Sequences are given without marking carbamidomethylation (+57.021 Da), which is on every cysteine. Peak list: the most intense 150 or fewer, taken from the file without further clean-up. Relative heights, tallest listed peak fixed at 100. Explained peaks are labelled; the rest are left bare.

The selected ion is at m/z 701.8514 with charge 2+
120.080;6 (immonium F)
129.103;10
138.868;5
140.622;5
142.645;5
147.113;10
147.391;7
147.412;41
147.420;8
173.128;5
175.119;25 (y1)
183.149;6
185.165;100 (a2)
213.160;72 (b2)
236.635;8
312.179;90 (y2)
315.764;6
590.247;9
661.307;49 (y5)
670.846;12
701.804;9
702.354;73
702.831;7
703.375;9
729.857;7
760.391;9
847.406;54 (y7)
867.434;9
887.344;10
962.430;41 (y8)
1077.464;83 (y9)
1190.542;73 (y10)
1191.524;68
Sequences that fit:
1. IVLDN[Deamidated]SVFSDHR (prob. 0.99)
PTMs: deamidation on N5
Theoretical neutral mass: 1401.6888 Da
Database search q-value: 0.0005
Measured neutral mass: 1401.688 Da
Residues the ladder does not order: I1-V2, S6-V7, F8-D10

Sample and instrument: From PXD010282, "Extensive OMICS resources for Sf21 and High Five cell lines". Organisms in this study: Spodoptera frugiperda and Trichoplusia ni. The sample: strain: High Five; material: cells; extract: tryptic peptides, high pH reversed-phase prefractionated; method: MaxQuant Andromeda peak list, HCD FTMS. The peptides come from proteins digested with trypsin. Multiply charged fragments may be listed at their singly charged m/z, since the data were charge-deconvoluted.